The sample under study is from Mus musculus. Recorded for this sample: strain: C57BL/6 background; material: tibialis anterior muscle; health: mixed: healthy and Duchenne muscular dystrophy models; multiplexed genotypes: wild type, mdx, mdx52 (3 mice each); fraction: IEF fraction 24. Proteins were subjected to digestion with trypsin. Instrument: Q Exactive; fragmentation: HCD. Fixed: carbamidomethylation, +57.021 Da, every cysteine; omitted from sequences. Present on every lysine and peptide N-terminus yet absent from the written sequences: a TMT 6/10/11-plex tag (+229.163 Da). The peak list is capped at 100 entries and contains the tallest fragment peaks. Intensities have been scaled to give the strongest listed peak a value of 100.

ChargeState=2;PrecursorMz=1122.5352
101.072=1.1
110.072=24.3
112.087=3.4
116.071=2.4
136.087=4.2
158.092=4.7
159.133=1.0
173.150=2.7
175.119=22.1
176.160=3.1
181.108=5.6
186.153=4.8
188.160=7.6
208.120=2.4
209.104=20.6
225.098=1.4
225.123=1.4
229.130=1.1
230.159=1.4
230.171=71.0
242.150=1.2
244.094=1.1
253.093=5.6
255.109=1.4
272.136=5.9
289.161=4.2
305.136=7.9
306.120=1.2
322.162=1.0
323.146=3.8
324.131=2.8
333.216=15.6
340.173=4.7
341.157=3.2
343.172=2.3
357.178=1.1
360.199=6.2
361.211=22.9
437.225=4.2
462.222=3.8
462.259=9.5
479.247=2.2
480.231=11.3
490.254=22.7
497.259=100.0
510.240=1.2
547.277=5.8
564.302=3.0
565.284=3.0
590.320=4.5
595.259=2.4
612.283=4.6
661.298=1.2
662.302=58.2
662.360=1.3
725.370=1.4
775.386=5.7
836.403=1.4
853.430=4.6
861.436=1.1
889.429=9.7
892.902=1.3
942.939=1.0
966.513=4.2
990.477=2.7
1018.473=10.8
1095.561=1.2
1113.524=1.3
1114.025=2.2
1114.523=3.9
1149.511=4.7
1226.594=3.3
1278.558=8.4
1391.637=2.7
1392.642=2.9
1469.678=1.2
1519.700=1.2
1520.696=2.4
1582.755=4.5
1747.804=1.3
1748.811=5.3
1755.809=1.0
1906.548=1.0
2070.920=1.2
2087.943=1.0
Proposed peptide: MEGDLNEMEIQLN[+0.9840]HANR
Conf.: 0.99
Mods: deamidation on N13
Molecular formula: C89[13C]4H151N26[15N]O33S2
Theoretical neutral mass: 2243.0514 Da
Mass error: +2.0 ppm
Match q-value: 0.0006
Measured neutral mass: 2243.056 Da
Ion assignments: y4 (497.259), tag ion (230.171), b4 (662.302), imm(H) (110.072), b1 (361.211), b2 (490.254), y1 (175.119), HA internal (209.104), a1 (333.216), y4-NH3 (480.231), b7 (1018.473), b6 (889.429), a2 (462.259), b9 (1278.558), y3 (360.199), y2-NH3 (272.136), b3 (547.277), b5 (775.386), N[+0.9840]H internal (253.093), HA-CO internal (181.108), b8 (1149.511), y1-NH3 (158.092), y5 (612.283), y7 (853.430), y13 (1582.755), y2 (289.161), y8 (966.513), prec-NH3++ isotope (1114.523), HAN internal (323.146), imm(R-NH3) (112.087), y10 (1226.594), b10 isotope (1392.642), N[+0.9840]HA internal (324.131), a7 (990.477), b10 (1391.637), y5-NH3 (595.259), y3-NH3 (343.172), prec-NH3++ (1114.025), y4-H2O (479.247), N[+0.9840]H-CO internal (225.098), y6 (725.370), y7-NH3 (836.403), b13 (1747.804), prec-H2O++ (1113.524), y9 (1095.561), y12 (1469.678), IQ internal (242.150), b11 (1519.700), a6 (861.436), imm(Q) (101.072), LNE internal (357.178), NE internal (244.094), b14++ (942.939)